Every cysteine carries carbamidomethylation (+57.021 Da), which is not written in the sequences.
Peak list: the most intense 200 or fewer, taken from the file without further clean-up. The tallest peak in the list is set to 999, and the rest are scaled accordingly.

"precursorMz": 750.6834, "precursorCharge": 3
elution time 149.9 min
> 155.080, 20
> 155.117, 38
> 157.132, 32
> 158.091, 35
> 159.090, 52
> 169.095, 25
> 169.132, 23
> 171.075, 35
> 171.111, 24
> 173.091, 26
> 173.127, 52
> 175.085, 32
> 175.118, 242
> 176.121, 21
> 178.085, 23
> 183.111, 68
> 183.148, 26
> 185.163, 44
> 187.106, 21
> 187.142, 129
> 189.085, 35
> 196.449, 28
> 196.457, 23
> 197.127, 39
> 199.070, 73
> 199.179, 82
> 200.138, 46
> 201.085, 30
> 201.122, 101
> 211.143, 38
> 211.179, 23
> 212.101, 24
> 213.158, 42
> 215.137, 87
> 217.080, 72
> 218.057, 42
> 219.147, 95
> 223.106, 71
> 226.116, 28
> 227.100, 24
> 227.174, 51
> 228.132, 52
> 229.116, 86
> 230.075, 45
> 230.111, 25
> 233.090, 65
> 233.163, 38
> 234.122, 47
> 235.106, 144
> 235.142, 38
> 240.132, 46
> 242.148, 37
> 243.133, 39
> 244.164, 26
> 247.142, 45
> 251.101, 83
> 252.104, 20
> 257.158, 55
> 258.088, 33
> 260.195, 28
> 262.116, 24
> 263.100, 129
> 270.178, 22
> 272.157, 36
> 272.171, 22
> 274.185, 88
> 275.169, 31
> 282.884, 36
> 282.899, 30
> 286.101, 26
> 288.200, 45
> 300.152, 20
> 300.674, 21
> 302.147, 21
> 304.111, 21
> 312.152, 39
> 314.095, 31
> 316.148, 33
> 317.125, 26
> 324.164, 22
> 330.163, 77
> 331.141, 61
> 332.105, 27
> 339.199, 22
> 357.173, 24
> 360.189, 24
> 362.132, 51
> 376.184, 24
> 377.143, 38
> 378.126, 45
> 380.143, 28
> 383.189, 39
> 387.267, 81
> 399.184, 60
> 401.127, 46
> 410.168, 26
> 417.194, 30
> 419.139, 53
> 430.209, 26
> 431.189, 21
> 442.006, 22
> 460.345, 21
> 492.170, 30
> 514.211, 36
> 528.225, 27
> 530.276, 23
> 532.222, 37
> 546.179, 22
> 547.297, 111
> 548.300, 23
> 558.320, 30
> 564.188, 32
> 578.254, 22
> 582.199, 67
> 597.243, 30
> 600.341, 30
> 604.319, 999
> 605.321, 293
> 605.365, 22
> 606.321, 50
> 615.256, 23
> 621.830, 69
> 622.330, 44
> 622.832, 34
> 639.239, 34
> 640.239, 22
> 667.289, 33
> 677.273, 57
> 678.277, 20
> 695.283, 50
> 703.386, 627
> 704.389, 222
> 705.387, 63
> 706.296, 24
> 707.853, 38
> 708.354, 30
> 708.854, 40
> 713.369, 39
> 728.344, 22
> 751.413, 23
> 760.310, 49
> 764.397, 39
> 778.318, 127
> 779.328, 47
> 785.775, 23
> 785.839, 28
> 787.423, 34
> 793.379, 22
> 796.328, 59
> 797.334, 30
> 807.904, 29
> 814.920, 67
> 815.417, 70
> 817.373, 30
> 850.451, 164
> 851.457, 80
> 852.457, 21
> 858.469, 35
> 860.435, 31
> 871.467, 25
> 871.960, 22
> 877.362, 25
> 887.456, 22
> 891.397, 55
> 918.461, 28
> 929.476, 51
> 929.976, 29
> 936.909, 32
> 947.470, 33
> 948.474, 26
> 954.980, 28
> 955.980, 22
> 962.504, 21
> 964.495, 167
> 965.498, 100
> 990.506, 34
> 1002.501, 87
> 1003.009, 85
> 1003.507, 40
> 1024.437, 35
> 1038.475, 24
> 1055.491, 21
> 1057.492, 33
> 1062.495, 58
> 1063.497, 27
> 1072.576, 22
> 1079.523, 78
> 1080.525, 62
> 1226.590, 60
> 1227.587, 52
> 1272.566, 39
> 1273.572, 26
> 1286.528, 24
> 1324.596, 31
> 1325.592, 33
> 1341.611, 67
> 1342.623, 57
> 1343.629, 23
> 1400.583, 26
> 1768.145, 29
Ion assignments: 158.09 y1-17 | 175.12 y1 | 176.12 y1 isotope | 185.16 int(LV-28) | 187.14 int(LT-28) | 189.09 int(SE-28) | 197.13 int(LT-18) | 199.07 int(SE-18) | 201.12 int(DL-28) | 213.16 int(LV) | 215.14 int(LT) | 217.08 int(SE) | 218.06 int(GC) | 219.15 int(FV-28) | 223.11 a2 | 229.12 int(DL) | 230.08 int(DN) | 233.09 b2-18 | 234.12 int(NF-28) | 235.11 int(DF-28) | 247.14 int(FV) | 251.10 b2 | 252.10 b2 isotope | 257.16 y2-17 | 262.12 int(NF) | 263.10 int(DF) | 274.19 y2 | 286.10 int(SES-18) | 304.11 int(SES) | 312.15 int(DLT-18) | 314.10 int(ESD-18) | 316.15 int(SDL) | 317.13 int(VGC) | 330.16 int(DLT) | 331.14 int(GCL) | 332.11 int(ESD) | 362.13 b3-18 | 376.18 int(IDF) | 377.14 int(FDN) | 378.13 int(DFD) | 380.14 b3 | 387.27 y3 | 417.19 int(SDLT) | 419.14 int(SESD) | 430.21 int(VGCL) | 492.17 int(DFDN) | 530.28 y4-17 | 547.30 y4 | 548.30 y4 isotope | 564.19 b5-18 | 582.20 b5 | 604.32 y5 | 605.32 y5 isotope | 606.32 y5 2nd isotope | 667.29 a6 | 677.27 b6-18 | 678.28 b6-18 isotope | 695.28 b6 | 703.39 y6 | 704.39 y6 isotope | 705.39 y6 2nd isotope | 778.32 b7-18 | 779.33 b7-18 isotope | 796.33 b7 | 797.33 b7 isotope | 850.45 y7 | 851.46 y7 isotope | 852.46 y7 2nd isotope | 891.40 b8-18 | 947.47 y8-17 | 948.47 y8-17 isotope | 964.50 y8 | 965.50 y8 isotope | 1024.44 b9 | 1062.50 y9-17 | 1063.50 y9-17 isotope | 1079.52 y9 | 1080.53 y9 isotope | 1226.59 y10 | 1227.59 y10 isotope | 1286.53 b11 | 1324.60 y11-17 | 1325.59 y11-17 isotope | 1341.61 y11 | 1342.62 y11 isotope | 1343.63 y11 2nd isotope | 1400.58 b12
First choice: YSESDLTIDFDNFVGCLVR
Assignment confidence: high
Close rivals: none in contention
Mods: only the fixed ones
Monoisotopic mass: 2249.0310 Da
Precursor mass error: -1.2 ppm
Backbone bonds with an ion: 16 of 18
Protein: Calpain-2 catalytic subunit (CAPN2, A0A671TFU1)
Position in protein: 638-656
Precursor neutral mass: 2249.028 Da

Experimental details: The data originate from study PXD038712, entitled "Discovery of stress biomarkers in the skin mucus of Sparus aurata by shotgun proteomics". The sample under study is from Sparus aurata. Sample details: material: skin mucus; treatment: repeated net-handling. The digestion used trypsin. Which instrument? Q Exactive.